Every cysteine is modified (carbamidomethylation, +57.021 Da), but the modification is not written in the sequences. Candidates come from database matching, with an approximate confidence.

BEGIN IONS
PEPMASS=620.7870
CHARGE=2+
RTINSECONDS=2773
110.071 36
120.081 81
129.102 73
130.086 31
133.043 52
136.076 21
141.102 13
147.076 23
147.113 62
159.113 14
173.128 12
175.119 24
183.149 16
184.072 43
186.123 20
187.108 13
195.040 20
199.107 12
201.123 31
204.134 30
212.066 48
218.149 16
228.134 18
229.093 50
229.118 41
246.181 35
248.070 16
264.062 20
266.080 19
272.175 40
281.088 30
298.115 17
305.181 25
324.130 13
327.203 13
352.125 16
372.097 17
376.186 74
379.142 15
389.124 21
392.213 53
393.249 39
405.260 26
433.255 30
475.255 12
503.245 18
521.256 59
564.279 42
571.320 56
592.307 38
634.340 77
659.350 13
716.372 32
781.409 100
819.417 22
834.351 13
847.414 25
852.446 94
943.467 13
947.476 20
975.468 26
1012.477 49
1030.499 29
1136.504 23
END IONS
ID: NNCAFLESSAK (firm)
PTMs: only the fixed ones
Formula: C51H81N15O19S
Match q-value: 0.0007
Measured neutral mass: 1239.559 Da
Fragment assignments: 781.41 -> y(7), 852.45 -> y(8), 120.08 -> immonium F, 634.34 -> y(6), 129.10 -> y(1)-H2O, 147.11 -> y(1), 521.26 -> y(5), 392.21 -> y(4), 133.04 -> immonium C(cam), 229.09 -> b(2), 1012.48 -> y(9), 212.07 -> b(2)-NH3, 201.12 -> y(2)-NH3, 130.09 -> y(1)-NH3, 305.18 -> y(3), 389.12 -> b(3), 503.25 -> y(5)-H2O, 372.10 -> b(3)-NH3, 218.15 -> y(2), 379.14 -> internal CAF

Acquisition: The analysed material came from Bos taurus. Rod outer segments in LiP buffer, calmodulin titration, 5 min proteinase K or water, boiled, deoxycholate, TCEP/iodoacetamide, trypsin/Lys-C, C18 cleanup; Easy-nLC 1200 C18 120 min gradient, Orbitrap Exploris 480, 41-window DIA; pooled DDA for library. The sample: material: rod outer segment membranes. Cleavage enzyme: trypsin. The mass spectrometer used was Orbitrap Exploris 480, with HCD as the fragmentation method.